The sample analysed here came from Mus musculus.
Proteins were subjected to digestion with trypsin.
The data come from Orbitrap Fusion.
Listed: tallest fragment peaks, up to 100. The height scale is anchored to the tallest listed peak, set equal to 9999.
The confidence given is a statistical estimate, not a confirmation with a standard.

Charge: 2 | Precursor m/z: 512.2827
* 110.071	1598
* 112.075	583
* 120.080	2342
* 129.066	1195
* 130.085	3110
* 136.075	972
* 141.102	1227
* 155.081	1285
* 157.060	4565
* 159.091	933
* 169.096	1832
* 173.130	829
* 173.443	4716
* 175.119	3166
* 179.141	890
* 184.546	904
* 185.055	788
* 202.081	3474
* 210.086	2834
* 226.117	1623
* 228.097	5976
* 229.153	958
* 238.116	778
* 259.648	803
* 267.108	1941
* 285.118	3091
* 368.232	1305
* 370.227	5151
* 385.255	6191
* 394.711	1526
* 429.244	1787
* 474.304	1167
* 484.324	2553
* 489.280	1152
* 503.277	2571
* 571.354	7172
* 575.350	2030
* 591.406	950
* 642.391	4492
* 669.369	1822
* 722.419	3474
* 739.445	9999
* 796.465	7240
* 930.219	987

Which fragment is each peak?
a1 at 129.066, int. PA-CO at 141.102, int. GP at 155.081, b1 at 157.060, int. PA at 169.096, y1 at 175.119, b2-H2O at 210.086, int. AGP at 226.117, b2 at 228.097, b3-H2O at 267.108, b3 at 285.118, y3-NH3 at 368.232, y7(2+) at 370.227, y3 at 385.255, y4 at 484.324, parent-H2O(2+) at 503.277, y5 at 571.354, y6 at 642.391, y7-NH3 at 722.419, y7 at 739.445, y8 at 796.465

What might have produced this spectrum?
1. [Formyl]-QAGPASVPLR [85%]
2. another sequence or form [15%]

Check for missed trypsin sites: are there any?
The peptide contains none.

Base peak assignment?
m/z 739.445 is y7: the last 7 residues (PASVPLR), charge 1+.